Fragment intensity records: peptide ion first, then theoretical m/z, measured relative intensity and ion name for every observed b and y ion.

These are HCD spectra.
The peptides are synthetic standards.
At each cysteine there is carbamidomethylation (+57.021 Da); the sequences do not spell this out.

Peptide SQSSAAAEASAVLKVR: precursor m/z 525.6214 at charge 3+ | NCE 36
175.119 (Intensität 23)[y1]  216.098 (Intensität 66)[b2]  274.187 (Intensität 14)[y2]  303.130 (Intensität 9)[b3]  307.721 (Intensität 3)[y5²⁺]  343.240 (Intensität 3)[y6²⁺]
386.756 (Intensität 9)[y7²⁺]  402.282 (Intensität 27)[y3]  422.274 (Intensität 14)[y8²⁺]  486.795 (Intensität 8)[y9²⁺]  515.366 (Intensität 48)[y4]  522.314 (Intensität 24)[y10²⁺]
557.833 (Intensität 18)[y11²⁺]  593.351 (Intensität 6)[y12²⁺]  614.435 (Intensität 38)[y5]  636.867 (Intensität 3)[y13²⁺]  680.383 (Intensität 4)[y14²⁺]  685.472 (Intensität 36)[y6]
772.504 (Intensität 97)[y7]  843.541 (Intensität 100)[y8]  972.584 (Intensität 79)[y9]  1043.621 (Intensität 63)[y10]  1114.658 (Intensität 20)[y11]  1185.695 (Intensität 3)[y12]

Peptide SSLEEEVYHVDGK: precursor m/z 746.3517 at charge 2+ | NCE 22
204.134 (Intensität 100)[y2]  319.161 (Intensität 50)[y3]  555.289 (Intensität 50)[y5]  659.320 (Intensität 100)[y11²⁺]  718.352 (Intensität 100)[y6]  946.463 (Intensität 50)[y8]
1075.505 (Intensität 100)[y9]  1173.542 (Intensität 50)[b10]  1204.548 (Intensität 100)[y10]  1288.569 (Intensität 100)[b11]

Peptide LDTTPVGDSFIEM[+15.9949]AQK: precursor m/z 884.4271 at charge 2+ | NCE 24
147.113 (Intensität 4)[y1]  229.118 (Intensität 9)[b2]  275.171 (Intensität 2)[y2]  330.166 (Intensität 12)[b3]  346.208 (Intensität 4)[y3]  431.214 (Intensität 14)[b4]
493.244 (Intensität 6)[y4]  528.266 (Intensität 3)[b5]  622.286 (Intensität 10)[y5]  627.335 (Intensität 6)[b6]  669.324 (Intensität 100)[y12²⁺]  684.356 (Intensität 2)[b7]
719.848 (Intensität 15)[y13²⁺]  735.371 (Intensität 6)[y6]  770.372 (Intensität 3)[y14²⁺]  799.383 (Intensität 2)[b8]  827.885 (Intensität 1)[y15²⁺]  882.439 (Intensität 6)[y7]
969.471 (Intensität 11)[y8]  1033.484 (Intensität 1)[b10]  1084.498 (Intensität 8)[y9]  1141.519 (Intensität 30)[y10]  1146.568 (Intensität 2)[b11]  1240.588 (Intensität 6)[y11]
1337.641 (Intensität 77)[y12]  1438.688 (Intensität 2)[y13]

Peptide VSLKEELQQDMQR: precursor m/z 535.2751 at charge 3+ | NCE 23
175.119 (Intensität 8)[y1]  187.108 (Intensität 28)[b2]  303.178 (Intensität 10)[y2]  339.155 (Intensität 13)[y5²⁺]  343.690 (Intensität 3)[b6²⁺]  400.232 (Intensität 13)[b7²⁺]
403.185 (Intensität 20)[y6²⁺]  434.218 (Intensität 22)[y3]  459.727 (Intensität 5)[y7²⁺]  464.261 (Intensität 37)[b8²⁺]  528.290 (Intensität 10)[b9²⁺]  549.245 (Intensität 63)[y4]
557.329 (Intensität 2)[b5]  585.804 (Intensität 14)[b10²⁺]  652.817 (Intensität 13)[y10²⁺]  677.304 (Intensität 100)[y5]  686.372 (Intensität 27)[b6]  709.359 (Intensität 60)[y11²⁺]
752.875 (Intensität 92)[y12²⁺]  799.456 (Intensität 44)[b7]  805.362 (Intensität 12)[y6]  927.515 (Intensität 20)[b8]

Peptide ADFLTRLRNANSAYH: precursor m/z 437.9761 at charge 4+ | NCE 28
156.077 (Intensität 35)[y1]  187.071 (Intensität 11)[b2]  319.140 (Intensität 4)[y2]  434.894 (Intensität 6)[y11³⁺]  472.588 (Intensität 15)[y12³⁺]  477.209 (Intensität 1)[y4]
521.611 (Intensität 100)[y13³⁺]  544.304 (Intensität 1)[b9²⁺]  548.271 (Intensität 2)[b5]  559.953 (Intensität 80)[y14³⁺]  680.360 (Intensität 4)[b12²⁺]  704.373 (Intensität 11)[b6]

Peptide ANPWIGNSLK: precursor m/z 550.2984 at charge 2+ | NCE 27
147.113 (Intensität 1)[y1]  186.087 (Intensität 9)[b2]  457.758 (Intensität 100)[y8²⁺]  469.219 (Intensität 1)[b4]  514.780 (Intensität 2)[y9²⁺]  518.293 (Intensität 13)[y5]
631.377 (Intensität 16)[y6]  817.457 (Intensität 7)[y7]  914.509 (Intensität 21)[y8]

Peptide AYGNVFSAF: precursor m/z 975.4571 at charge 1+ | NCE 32
166.086 (Intensität 14)[y1]  235.108 (Intensität 76)[b2]  237.123 (Intensität 24)[y2]  292.129 (Intensität 20)[b3]  324.155 (Intensität 8)[y3]  406.172 (Intensität 75)[b4]
471.224 (Intensität 9)[y4]  505.241 (Intensität 100)[b5]  652.309 (Intensität 21)[b6]  739.341 (Intensität 7)[b7]

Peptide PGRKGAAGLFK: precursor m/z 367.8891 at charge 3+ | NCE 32
147.113 (Intensität 100)[y1]  155.081 (Intensität 6)[b2]  204.136 (Intensität 1)[y3²⁺]  220.142 (Intensität 3)[b4²⁺]  248.653 (Intensität 6)[b5²⁺]  284.172 (Intensität 17)[b6²⁺]
294.181 (Intensität 70)[y2]  311.183 (Intensität 13)[b3]  319.690 (Intensität 17)[b7²⁺]  348.201 (Intensität 74)[b8²⁺]  396.242 (Intensität 4)[y8²⁺]  404.743 (Intensität 52)[b9²⁺]
407.265 (Intensität 6)[y3]  439.278 (Intensität 9)[b4]  464.287 (Intensität 38)[y4]  474.293 (Intensität 1)[y9²⁺]  478.277 (Intensität 4)[b10²⁺]  496.299 (Intensität 13)[b5]
502.804 (Intensität 51)[y10²⁺]  535.324 (Intensität 14)[y5]  567.336 (Intensität 21)[b6]  606.361 (Intensität 3)[y6]  638.373 (Intensität 12)[b7]  663.382 (Intensität 6)[y7]
695.395 (Intensität 88)[b8]  791.477 (Intensität 5)[y8]  808.479 (Intensität 23)[b9]

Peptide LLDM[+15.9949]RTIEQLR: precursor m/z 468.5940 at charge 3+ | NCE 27
175.119 (Intensität 3)[y1]  227.175 (Intensität 8)[b2]  416.262 (Intensität 3)[y3]  458.272 (Intensität 2)[y7²⁺]  531.790 (Intensität 29)[y8²⁺]  545.304 (Intensität 6)[y4]
589.303 (Intensität 100)[y9²⁺]  645.845 (Intensität 58)[y10²⁺]  658.388 (Intensität 2)[y5]

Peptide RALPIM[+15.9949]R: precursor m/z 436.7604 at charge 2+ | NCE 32
175.119 (Intensität 100)[y1]  219.645 (Intensität 18)[b4²⁺]  228.146 (Intensität 8)[b2]  266.649 (Intensität 4)[y4²⁺]  276.187 (Intensität 2)[b5²⁺]  322.154 (Intensität 1)[y2]
341.230 (Intensität 62)[b3]  349.705 (Intensität 4)[b6²⁺]  438.282 (Intensität 6)[b4]  532.291 (Intensität 14)[y4]  551.366 (Intensität 85)[b5]  645.375 (Intensität 6)[y5]
698.402 (Intensität 15)[b6]  716.412 (Intensität 20)[y6]